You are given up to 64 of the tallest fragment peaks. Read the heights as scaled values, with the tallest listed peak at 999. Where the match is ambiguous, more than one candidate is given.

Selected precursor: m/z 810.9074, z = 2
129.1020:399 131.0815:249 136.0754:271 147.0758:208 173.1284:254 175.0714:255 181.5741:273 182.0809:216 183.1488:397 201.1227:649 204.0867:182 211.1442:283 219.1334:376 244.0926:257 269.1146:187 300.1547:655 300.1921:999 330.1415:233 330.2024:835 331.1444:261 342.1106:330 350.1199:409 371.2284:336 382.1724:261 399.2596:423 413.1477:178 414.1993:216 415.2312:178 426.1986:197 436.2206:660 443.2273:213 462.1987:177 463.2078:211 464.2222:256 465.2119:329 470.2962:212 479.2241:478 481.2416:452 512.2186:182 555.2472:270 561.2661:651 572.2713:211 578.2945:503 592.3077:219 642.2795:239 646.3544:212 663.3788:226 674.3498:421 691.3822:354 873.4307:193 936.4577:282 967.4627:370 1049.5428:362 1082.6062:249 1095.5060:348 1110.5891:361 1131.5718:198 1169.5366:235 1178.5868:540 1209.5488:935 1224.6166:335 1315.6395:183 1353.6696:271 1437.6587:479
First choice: SANGLEIKSTEGQSSL
Estimated confidence: 0.90
Also possible: nothing close
PTMs: none
Elemental formula: C66H113N19O28
Mass error: +0.0 ppm
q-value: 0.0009
Species: Homo sapiens
Measured neutral mass: 1619.800 Da
Order taken from the database: S1-G4, K8-Q13, S15-L16
Fragment annotation:
131.08: a2
201.12: y2-H2O
219.13: y2
330.14: b4
415.23: a5
426.20: b5-NH3
443.23: b5
555.25: b6-NH3
572.27: b6
936.46: y9
1049.54: y10
1178.59: y11
1315.64: b13

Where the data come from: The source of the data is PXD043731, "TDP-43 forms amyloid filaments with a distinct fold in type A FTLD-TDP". Taxon: Homo sapiens. Protease for the digest: chymotrypsin. Peptides were fragmented with HCD and the spectra were recorded on Orbitrap Eclipse.